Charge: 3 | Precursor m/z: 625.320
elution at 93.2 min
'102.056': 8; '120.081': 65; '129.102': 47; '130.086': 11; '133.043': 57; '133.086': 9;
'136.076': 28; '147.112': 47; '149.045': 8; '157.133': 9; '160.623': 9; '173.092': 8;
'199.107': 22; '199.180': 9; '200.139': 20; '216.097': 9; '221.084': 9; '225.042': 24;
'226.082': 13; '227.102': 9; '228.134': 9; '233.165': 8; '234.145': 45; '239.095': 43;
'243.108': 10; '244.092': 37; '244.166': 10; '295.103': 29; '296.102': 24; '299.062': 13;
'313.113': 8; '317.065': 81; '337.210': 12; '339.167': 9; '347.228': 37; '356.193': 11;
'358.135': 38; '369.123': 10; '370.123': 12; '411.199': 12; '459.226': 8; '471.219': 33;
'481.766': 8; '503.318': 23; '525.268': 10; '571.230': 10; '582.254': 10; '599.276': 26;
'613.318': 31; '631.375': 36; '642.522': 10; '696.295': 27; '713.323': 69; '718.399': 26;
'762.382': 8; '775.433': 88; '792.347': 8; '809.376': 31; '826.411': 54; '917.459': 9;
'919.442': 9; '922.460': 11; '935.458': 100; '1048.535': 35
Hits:
#1 NENLQNLLC[+57.0215]GSGAGVISK (99%)
Mods: carbamidomethylation on C9 | Formula: C77H132N24O28S | Theoretical neutral mass: 1872.9364 Da | Matched intensity: 61% | Cleavages seen: 13 of 17 | Organism: Homo sapiens | Residues the ladder does not order: N1-E2, G10-S11, G12-A13, G14-V15
Peaks accounted for:
102.056 → immonium E
129.102 → y1-H2O
130.086 → y1-NH3
133.043 → immonium C(cam)
147.112 → y1
200.139 → internal NL-CO
216.097 → a2
226.082 → b2-H2O
228.134 → internal NL
234.145 → y2
243.108 → internal QN
244.092 → b2
347.228 → y3
356.193 → internal NLQ
358.135 → b3
459.226 → y10-H2O 2+
471.219 → b4
503.318 → y5
582.254 → b5-NH3
599.276 → b5
631.375 → y7
696.295 → b6-NH3
713.323 → b6
775.433 → y9
809.376 → b7-NH3
826.411 → b7
922.460 → b8-NH3
935.458 → y10
1048.535 → y11

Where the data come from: The specimen is from Homo sapiens. Conditions of this sample: material: ejaculated spermatozoa. Digested with trypsin. Acquired with HCD fragmentation.